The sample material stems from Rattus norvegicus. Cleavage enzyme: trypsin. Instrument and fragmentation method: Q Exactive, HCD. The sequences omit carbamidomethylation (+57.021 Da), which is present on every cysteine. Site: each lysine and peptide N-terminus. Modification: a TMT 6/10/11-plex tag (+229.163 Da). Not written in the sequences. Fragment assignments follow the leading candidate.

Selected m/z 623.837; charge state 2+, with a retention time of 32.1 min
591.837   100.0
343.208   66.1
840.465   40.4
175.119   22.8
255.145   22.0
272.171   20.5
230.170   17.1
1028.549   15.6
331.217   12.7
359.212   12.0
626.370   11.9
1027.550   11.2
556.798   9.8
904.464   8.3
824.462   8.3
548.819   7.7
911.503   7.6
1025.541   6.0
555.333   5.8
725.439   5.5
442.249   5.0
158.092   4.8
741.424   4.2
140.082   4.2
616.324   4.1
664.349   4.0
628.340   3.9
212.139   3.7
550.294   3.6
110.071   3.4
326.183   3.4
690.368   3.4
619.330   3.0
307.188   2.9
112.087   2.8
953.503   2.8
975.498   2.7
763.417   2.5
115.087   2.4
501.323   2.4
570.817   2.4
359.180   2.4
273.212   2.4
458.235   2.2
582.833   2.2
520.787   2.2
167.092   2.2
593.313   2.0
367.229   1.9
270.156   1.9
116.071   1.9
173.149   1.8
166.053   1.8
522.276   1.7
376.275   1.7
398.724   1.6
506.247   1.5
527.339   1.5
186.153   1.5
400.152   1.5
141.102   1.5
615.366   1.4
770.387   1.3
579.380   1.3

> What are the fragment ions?
175.119 → y1 +R
272.171 → y2 +P
343.208 → y3 +A
458.235 → y4 +D
628.340 → y6 +AV
741.424 → y7 +L
359.212 → b1 +E
506.247 → b2 +M[+15.9949]
619.330 → b3 +L
690.368 → b4 +A
904.464 → b6 +VD
975.498 → b7 +A
158.092 → y1-NH3
255.145 → y2-NH3
326.183 → y3-NH3
824.462 → y8-CH4SO
442.249 → b2-CH4SO
555.333 → b3-CH4SO
626.370 → b4-CH4SO
725.439 → b5-CH4SO
840.465 → b6-CH4SO
911.503 → b7-CH4SO
331.217 → a1
591.837 → precursor-CH4SO++
112.087 → imm(R-NH3)
230.170 → intact tag

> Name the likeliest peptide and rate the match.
{"EM[+15.9949]LAVDAPR": 0.99}

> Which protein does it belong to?
Insulin-degrading enzyme (Ide, P35559), residues 942 to 950.

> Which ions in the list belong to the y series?
y1, y2, y3, y4, y6 and y7.

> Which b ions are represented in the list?
b1, b2, b3, b4, b6 and b7.

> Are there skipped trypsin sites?
Missed sites: 0.